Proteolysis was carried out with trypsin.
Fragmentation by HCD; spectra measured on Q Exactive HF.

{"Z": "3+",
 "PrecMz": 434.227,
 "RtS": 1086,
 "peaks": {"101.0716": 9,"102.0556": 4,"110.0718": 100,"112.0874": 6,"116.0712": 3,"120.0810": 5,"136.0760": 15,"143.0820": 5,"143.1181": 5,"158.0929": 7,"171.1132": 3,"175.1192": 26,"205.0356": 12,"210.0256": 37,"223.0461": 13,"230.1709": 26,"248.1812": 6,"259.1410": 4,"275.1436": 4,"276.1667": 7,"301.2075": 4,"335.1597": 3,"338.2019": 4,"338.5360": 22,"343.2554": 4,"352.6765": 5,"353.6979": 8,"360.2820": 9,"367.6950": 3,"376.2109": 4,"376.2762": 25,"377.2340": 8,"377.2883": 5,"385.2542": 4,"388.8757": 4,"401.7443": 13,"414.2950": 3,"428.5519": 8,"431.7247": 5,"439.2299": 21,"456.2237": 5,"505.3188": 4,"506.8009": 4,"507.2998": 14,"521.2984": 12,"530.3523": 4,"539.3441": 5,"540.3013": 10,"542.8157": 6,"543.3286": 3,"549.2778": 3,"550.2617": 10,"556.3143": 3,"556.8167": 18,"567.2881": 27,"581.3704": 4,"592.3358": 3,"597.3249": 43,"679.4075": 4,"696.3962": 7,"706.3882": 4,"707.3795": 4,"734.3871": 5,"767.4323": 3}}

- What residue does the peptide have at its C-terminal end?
  That is arginine (R).

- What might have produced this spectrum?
  [TMT6plex]-FYGHQYTR
P(correct): 99%
Runners-up: none close

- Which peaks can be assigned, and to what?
  * 175.1192 = y1
* 276.1667 = y2
* 439.2299 = y3
* 567.2881 = y4
* 352.6765 = y5++
* 540.3013 = b2
* 597.3249 = b3
* 734.3871 = b4
* 367.6950 = b4++
* 431.7247 = b5++
* 158.0929 = y1-NH3
* 259.1410 = y2-NH3
* 549.2778 = y4-H2O
* 550.2617 = y4-NH3
* 275.1436 = y4-H2O++
* 706.3882 = a4
* 428.5519 = precursor-NH3+++
* 101.0716 = Imm-Q
* 110.0718 = Imm-H
* 112.0874 = Imm-R-NH3
* 120.0810 = Imm-F
* 136.0760 = Imm-Y
* 230.1709 = cleaved tag

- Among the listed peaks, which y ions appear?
  y1, y2, y3, y4 and y5.